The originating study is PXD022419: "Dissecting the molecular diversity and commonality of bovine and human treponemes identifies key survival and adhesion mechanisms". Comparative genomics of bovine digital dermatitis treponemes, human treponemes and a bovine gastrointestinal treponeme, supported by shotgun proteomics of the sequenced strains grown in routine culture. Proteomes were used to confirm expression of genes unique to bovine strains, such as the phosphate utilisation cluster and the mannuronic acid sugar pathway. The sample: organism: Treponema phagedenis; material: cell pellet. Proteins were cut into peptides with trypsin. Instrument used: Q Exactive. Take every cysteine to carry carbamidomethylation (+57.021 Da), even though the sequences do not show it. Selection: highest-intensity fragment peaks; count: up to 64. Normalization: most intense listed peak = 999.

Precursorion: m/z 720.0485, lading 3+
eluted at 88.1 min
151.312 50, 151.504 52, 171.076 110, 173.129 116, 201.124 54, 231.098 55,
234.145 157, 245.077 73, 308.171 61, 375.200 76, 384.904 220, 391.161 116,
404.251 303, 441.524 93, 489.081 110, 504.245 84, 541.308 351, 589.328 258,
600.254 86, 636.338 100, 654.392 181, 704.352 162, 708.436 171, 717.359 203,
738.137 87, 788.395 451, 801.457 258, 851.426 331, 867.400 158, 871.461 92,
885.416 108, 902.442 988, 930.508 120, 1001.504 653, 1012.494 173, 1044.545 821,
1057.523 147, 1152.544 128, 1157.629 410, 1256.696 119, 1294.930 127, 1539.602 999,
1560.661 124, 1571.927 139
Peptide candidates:
#1 KATLDGMANVLNEFLHGISK 0.99
Modified residues: none; Formula: C95H156N26O29S; Precursor error: -0.7 ppm; Matched intensity: 57%; Bonds covered: 11 of 19; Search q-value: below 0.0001; Precursor neutral mass: 2157.124 Da; Residues the ladder does not order: K1-M7, G17-I18, S19-K20
Fragment annotation: {"int IS-CO": 173.129, "int IS": 201.124, "y2": 234.145, "int LHG": 308.171, "int NEF": 391.161, "y4": 404.251, "int LNEF": 504.245, "y5": 541.308, "y6": 654.392, "b7": 717.359, "b8": 788.395, "y7": 801.457, "b9-NH3": 885.416, "b9": 902.442, "y8": 930.508, "b10": 1001.504, "y9": 1044.545, "y10": 1157.629, "y11": 1256.696}